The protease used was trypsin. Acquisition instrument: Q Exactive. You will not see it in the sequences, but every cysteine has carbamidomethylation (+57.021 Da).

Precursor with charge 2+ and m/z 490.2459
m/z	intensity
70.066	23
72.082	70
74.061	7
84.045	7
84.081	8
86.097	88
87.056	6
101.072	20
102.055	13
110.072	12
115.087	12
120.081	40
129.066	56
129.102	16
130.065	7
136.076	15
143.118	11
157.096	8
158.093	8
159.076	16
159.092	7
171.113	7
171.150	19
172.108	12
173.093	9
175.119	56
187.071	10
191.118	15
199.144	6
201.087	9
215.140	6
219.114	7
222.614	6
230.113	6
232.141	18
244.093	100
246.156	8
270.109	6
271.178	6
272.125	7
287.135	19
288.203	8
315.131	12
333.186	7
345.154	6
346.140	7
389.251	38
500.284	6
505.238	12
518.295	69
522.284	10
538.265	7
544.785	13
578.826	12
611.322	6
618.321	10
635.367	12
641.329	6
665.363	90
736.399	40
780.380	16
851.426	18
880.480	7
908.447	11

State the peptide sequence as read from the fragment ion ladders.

The precursor ion (m/z 490.2459, charge 2+) has a neutral mass of 978.477 Da.

The y ladder begins at 19.018 (water plus a proton) and is read from the C-terminus:
y1 175.119: +156.101 = R
y2 288.203: +113.084 = L/I
y3 389.251: +101.048 = T
y4 518.295: +129.044 = E
y5 665.363: +147.068 = F
y6 736.399: +71.036 = A
y7 851.426: +115.027 = D
y8 908.447: +57.021 = G
Last y -> MH+ (whole peptide): 71.04 = A

b series | from N-terminus | start H+ (1.007):
b 129.066: +128.059 = maybe Q, or A + G; order not shown
b 244.093: +115.027 = D
b 315.131: +71.038 = A

The peptide matched here is AGDAFETLR; its mass is calculated as 978.477 Da. Caveat: nothing in these steps tells L from I.

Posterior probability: 99%
Peak annotations: 244.093 -> b3 | 665.363 -> y5 | 86.097 -> immonium L/I | 518.295 -> y4 | 175.119 -> y1 | 129.066 -> b2 | 120.081 -> immonium F | 736.399 -> y6 | 389.251 -> y3 | 101.072 -> a2 | 287.135 -> a4 | 851.426 -> y7 | 159.076 -> int. DA-CO | 191.118 -> int. AF-CO | 102.055 -> immonium E | 315.131 -> b4 | 908.447 -> y8 | 187.071 -> int. DA | 288.203 -> y2 | 158.093 -> y1-NH3 | 84.045 -> immonium E-H2O | 74.061 -> immonium T | 219.114 -> int. AF | 333.186 -> y5++ | 500.284 -> y4-H2O | 215.140 -> int. TL | 271.178 -> y2-NH3